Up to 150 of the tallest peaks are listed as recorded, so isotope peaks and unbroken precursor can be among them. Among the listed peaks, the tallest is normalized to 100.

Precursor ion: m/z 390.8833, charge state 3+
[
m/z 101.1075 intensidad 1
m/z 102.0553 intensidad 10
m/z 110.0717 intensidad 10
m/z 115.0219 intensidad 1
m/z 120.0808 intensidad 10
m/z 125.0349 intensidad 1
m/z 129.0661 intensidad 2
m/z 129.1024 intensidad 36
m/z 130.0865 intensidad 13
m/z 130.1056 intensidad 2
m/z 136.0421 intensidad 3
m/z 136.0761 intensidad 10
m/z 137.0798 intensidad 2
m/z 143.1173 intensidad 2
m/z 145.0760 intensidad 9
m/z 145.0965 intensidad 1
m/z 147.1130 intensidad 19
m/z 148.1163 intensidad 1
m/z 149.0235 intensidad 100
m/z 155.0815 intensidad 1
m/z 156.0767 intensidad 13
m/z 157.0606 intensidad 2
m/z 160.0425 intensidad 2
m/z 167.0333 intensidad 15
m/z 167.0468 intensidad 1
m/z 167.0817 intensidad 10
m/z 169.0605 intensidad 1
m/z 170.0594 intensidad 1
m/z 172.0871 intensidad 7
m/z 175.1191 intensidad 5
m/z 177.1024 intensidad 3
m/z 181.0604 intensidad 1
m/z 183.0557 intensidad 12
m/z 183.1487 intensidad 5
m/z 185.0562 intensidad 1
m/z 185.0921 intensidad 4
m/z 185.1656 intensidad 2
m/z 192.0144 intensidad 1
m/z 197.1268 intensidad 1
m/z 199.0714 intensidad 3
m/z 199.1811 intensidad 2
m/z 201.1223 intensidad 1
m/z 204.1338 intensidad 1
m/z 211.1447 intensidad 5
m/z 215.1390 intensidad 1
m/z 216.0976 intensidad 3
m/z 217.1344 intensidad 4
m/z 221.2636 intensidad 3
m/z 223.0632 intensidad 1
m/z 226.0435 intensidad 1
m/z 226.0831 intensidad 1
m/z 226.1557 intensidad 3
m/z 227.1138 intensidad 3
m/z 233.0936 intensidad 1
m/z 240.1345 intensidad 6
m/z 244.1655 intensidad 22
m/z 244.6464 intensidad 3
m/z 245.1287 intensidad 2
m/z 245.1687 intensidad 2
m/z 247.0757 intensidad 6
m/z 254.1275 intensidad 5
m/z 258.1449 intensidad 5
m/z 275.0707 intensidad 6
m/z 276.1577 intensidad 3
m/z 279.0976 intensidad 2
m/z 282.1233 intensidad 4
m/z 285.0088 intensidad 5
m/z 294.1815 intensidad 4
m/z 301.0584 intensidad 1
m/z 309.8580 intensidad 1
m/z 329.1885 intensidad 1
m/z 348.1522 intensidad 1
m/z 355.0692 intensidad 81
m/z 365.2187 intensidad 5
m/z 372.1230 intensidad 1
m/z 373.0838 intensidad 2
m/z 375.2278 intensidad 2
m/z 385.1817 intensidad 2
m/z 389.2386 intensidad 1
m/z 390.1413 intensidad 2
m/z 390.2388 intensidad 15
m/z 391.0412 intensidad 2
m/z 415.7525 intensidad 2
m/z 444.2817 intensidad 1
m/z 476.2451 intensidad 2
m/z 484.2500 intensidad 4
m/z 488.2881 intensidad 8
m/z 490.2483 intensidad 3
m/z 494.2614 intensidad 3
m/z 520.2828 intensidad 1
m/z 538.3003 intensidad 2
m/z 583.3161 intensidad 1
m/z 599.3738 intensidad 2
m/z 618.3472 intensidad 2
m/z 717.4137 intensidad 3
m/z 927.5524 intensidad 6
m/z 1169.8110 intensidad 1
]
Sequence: NEPLVKDVEK, probability 0.90
Mods: none; Chemical formula: C51H87N13O18; Monoisotopic mass: 1169.6292 Da; Precursor mass error: -1.0 ppm; Matched intensity: 19%; Backbone bonds with an ion: 8 of 9; Precursor neutral mass: 1169.628 Da; Residues whose order the peaks leave open: N1-E2
Fragment matches: y1-H2O 129.1024 | y1 147.1130 | y1-NH3 130.0865 | imm(E) 102.0553 | y8 927.5524 | y2-H2O 258.1449 | a2 216.0976 | y6 717.4137 | y2 276.1577 | y4 490.2483 | y5 618.3472 | y3 375.2278 | y1-H2O M+1 130.1056 | y7++ 415.7525 | imm(K) 101.1075 | y9-NH3++ 520.2828 | y8+++ 309.8580 | y1 M+1 148.1163 | b2-H2O 226.0831

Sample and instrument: The protease here was trypsin. The experiment used Orbitrap Fusion as its mass spectrometer. Multiply charged fragments may be listed at their singly charged m/z, since the data were charge-deconvoluted.